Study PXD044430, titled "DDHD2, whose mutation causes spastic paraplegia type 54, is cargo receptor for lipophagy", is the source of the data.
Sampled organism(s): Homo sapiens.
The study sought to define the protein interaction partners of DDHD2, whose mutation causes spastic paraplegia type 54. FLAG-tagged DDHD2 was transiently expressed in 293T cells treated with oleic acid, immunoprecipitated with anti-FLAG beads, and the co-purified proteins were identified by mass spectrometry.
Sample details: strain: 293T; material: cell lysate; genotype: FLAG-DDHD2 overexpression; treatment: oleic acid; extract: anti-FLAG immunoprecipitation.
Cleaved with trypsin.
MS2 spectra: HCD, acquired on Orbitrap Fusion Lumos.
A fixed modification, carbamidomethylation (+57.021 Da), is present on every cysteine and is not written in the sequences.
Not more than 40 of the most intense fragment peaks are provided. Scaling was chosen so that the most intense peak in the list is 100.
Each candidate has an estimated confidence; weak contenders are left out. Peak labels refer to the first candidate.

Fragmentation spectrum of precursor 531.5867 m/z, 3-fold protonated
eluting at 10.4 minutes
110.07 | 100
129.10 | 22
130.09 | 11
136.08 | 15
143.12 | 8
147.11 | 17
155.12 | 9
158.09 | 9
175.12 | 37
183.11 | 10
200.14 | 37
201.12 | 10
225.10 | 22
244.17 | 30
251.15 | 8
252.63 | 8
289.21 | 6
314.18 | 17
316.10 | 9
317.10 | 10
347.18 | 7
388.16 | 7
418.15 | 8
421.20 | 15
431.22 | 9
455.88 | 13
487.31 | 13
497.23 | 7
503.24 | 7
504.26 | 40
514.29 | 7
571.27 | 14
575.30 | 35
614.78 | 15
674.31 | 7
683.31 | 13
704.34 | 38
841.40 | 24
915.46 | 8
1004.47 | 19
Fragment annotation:
175.12	y(1) +R
504.26	y(4) +PMT
252.63	y(4)²⁺
575.30	y(5) +A
704.34	y(6) +E
841.40	y(7) +H
421.20	y(7)²⁺
1004.47	y(8) +Y
571.27	y(9)²⁺ +H
614.78	y(10)²⁺ +S
683.31	y(11)²⁺ +H
455.88	y(11)³⁺
158.09	y(1)-NH3
674.31	y(11)-H2O²⁺
347.18	b(3)-H2O
200.14	a(2)
225.10	int. HS
251.15	int. LH
388.16	int. SHY
110.07	imm(H)
136.08	imm(Y)
Matches:
  NLHSHYHEAPMTR [secure, 99%]
Modified residues: none
Error: +4.3 ppm
Matched intensity: 69%